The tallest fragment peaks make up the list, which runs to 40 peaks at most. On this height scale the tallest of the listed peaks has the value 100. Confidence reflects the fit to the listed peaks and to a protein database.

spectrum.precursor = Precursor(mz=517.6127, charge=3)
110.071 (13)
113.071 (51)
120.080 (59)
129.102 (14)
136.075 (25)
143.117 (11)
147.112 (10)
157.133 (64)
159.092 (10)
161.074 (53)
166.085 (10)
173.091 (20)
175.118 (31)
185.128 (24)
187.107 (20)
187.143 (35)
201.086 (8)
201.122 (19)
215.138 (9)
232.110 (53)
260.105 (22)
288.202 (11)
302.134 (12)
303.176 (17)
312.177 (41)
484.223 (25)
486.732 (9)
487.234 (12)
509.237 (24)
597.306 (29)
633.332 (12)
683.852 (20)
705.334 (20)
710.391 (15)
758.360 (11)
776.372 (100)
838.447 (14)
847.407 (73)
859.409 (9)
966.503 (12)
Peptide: ALTAEVQQLLGDHR
Posterior probability: 50%
Next best: AITAEVQQLLGDHR (prob. 50%)
The sequence fits with Ile and with Leu.
Matched peaks for the first candidate:
| m/z | ion |
|---|---|
| 175.118 | y1 |
| 312.177 | y2 |
| 484.223 | y4 |
| 597.306 | y5 |
| 710.391 | y6 |
| 838.447 | y7 |
| 966.503 | y8 |
| 633.332 | y11^2+ |
| 683.852 | y12^2+ |
| 185.128 | b2 |
| 157.133 | a2 |
| 302.134 | int. TAE |
| 110.071 | imm. H |

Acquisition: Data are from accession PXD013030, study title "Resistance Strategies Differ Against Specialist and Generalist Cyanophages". Conditions of this sample: organism: Synechococcus; treatment: cyanophage infection. The digestion used trypsin. Acquisition details: instrument Q Exactive, fragmentation HCD.